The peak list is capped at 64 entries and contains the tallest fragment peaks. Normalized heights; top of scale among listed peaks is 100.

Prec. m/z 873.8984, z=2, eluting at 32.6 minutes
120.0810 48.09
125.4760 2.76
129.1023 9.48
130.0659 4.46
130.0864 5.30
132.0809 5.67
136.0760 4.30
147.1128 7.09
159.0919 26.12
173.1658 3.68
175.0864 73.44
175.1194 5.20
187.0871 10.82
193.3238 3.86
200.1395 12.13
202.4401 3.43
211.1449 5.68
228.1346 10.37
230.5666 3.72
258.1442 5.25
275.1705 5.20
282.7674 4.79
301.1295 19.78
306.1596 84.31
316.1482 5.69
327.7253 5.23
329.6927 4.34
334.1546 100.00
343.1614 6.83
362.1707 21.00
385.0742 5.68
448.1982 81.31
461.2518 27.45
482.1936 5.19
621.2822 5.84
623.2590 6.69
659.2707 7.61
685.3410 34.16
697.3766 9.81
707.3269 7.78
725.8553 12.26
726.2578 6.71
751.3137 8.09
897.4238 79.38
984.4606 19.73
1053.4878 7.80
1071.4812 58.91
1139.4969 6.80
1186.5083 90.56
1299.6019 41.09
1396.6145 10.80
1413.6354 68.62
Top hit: FWNLDSSPDSHWQK 99%
Mods: none
Precursor error: +1.4 ppm
Species: Homo sapiens
Residues whose order the peaks leave open: F1-W2, P8-D9, S10-H11
Matched peaks:
120.08 → immonium F
129.10 → y1-H2O
130.09 → y1-NH3
147.11 → y1
159.09 → immonium W
200.14 → int(NL-CO)
228.13 → int(NL)
258.14 → y2-NH3
275.17 → y2
301.13 → int(WN)
306.16 → a2
316.15 → b2-H2O
334.15 → b2
343.16 → int(NLD)
448.20 → b3
461.25 → y3
623.26 → int(PDSHW)
659.27 → b5-NH3
685.34 → y5
707.33 → y12²⁺
751.31 → int(PDSHWQ)
897.42 → y7
984.46 → y8
1053.49 → y9-H2O
1071.48 → y9
1186.51 → y10
1299.60 → y11
1396.61 → y12-NH3
1413.64 → y12

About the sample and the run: The sample was prepared from Homo sapiens. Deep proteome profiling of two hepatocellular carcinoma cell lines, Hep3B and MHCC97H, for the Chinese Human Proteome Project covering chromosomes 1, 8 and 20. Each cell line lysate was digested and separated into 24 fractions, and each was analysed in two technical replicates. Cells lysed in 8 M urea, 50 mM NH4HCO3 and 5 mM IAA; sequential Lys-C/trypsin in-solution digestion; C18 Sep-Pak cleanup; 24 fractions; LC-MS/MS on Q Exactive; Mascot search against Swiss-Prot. Sample conditions: run type: fraction series; strain: Hep3B; material: cells; health: hepatocellular carcinoma; method: Q Exactive, data-dependent LC-MS/MS; fraction: fraction 12. MS2 fragmentation method: HCD.